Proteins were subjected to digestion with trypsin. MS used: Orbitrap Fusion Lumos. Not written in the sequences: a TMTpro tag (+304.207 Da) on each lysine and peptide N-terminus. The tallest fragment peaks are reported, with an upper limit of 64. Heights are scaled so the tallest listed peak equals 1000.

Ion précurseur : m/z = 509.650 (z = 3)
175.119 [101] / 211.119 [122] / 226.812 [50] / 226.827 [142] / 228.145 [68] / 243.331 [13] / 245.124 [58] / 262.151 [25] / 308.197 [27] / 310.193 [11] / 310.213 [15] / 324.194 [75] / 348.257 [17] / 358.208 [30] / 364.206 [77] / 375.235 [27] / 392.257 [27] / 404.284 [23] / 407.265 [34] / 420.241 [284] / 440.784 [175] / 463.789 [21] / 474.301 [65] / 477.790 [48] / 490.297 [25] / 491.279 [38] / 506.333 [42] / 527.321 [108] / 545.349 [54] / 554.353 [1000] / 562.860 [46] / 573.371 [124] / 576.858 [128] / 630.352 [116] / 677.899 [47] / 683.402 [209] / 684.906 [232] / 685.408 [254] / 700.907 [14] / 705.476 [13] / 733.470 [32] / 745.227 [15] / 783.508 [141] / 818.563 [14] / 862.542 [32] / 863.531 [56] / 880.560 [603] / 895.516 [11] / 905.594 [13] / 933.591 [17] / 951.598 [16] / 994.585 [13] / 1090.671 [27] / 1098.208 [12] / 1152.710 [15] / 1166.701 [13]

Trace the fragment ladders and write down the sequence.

The neutral mass of the precursor (m/z 509.650, 3+) is 1525.928 Da.

The y series goes from the C-terminus, and its starting value is water plus a proton (19.018):
y1 175.119: +156.101 = R
y2 262.151: +87.032 = S
y3 375.235: +113.084 = L/I
y4 474.301: +99.066 = V
y5 573.371: +99.070 = V
y7 783.508: +210.137 = possibly L/I + P (order not shown)
y8 880.560: +97.052 = P
Delta (MH+ - last y): 646.38 = possibly R + W, after taking off the terminal +304.21 (order not shown)

b series from the N-terminal end, starting value H+ (1.007):
b1 420.241: +419.234 = D with the terminal +304.21
b2 491.279: +71.038 = A
b? 1152.710: +661.431 = a gap, left open
Step from the last b ion to MH+ less water: 356.21 = a gap, left open

Given the precursor mass, the b ion at 491.279 and the y ion at 880.560 break bonds that are 156.10 apart: R

From these steps alone: DARP<210.137>VVLSR. I and L are not distinguished.

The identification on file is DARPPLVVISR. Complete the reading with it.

210.137 Da is PL, whose residues add up to 210.137.
Calculated mass 1525.927 Da; observed 1525.928 Da.

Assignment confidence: almost certain
Matched peaks: 175.12: y(1) +R; 262.15: y(2) +S; 375.24: y(3) +I; 474.30: y(4) +V; 573.37: y(5) +V; 783.51: y(7) +PL; 392.26: y(7) 2+; 880.56: y(8) +P; 440.78: y(8) 2+; 554.35: y(10) 2+ +AR; 420.24: b(1) +D; 491.28: b(2) +A; 324.19: b(3) 2+ +R; 477.79: b(6) 2+ +PPL; 527.32: b(7) 2+ +V; 1152.71: b(8) +V; 576.86: b(8) 2+; 245.12: y(2)-NH3; 358.21: y(3)-NH3; 863.53: y(8)-NH3; 1090.67: y(10)-NH3; 545.35: y(10)-H2O 2+; 630.35: b(3)-NH3; 364.21: b(4)-NH3 2+; 228.15: internal-AR; 308.20: internal-PPL; 310.21: internal-PLV; 407.27: internal-PPLV; 506.33: internal-PPLVV